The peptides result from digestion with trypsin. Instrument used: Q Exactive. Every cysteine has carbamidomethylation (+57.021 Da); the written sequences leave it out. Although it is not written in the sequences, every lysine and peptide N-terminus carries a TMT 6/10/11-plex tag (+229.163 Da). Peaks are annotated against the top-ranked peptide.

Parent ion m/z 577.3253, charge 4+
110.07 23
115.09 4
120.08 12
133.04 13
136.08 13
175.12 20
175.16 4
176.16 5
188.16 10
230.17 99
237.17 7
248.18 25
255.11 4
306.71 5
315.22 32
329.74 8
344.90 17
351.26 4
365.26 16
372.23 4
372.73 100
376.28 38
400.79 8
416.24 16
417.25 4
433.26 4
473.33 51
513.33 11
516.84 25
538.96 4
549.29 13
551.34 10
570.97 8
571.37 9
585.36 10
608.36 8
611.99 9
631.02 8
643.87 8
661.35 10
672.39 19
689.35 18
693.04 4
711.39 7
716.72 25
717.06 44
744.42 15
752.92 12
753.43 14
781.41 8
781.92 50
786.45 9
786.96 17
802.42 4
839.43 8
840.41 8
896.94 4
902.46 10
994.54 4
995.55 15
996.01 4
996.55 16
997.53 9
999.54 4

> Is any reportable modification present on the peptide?
Nope.

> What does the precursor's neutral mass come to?
The neutral mass is 2305.272 Da, from (m/z − 1.00728) × 4.

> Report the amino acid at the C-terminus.
It is lysine (K).

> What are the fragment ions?
| m/z | ion |
|---|---|
| 376.28 | y(1) +K |
| 473.33 | y(2) +P |
| 237.17 | y(2)++ |
| 315.22 | y(3)++ +R |
| 372.73 | y(4)++ +D |
| 752.92 | y(9)++ |
| 631.02 | y(12)+++ +CII |
| 416.24 | b(2) +GE |
| 689.35 | b(4) +CI |
| 802.42 | b(5) +I |
| 781.92 | b(10)++ |
| 839.43 | b(11)++ +D |
| 611.99 | b(12)+++ +R |
| 306.71 | y(3)-NH3++ |
| 744.42 | y(9)-NH3++ |
| 133.04 | imm. C(cam) |
| 230.17 | tag ion |

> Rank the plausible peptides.
GECIISSNKDDRPK
Estimated probability: 0.99

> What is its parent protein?
Albumin domain-containing protein (AFM, A0ABI7XFI2), residues 311 to 324.

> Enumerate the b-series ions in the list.
b2, b4, b5, b10, b11 and b12.

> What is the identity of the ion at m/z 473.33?
m/z 473.33 is identified as y(2), representing the last 2 residues (PK), charge 1+.

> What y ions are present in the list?
y1, y2, y3, y4, y9 and y12.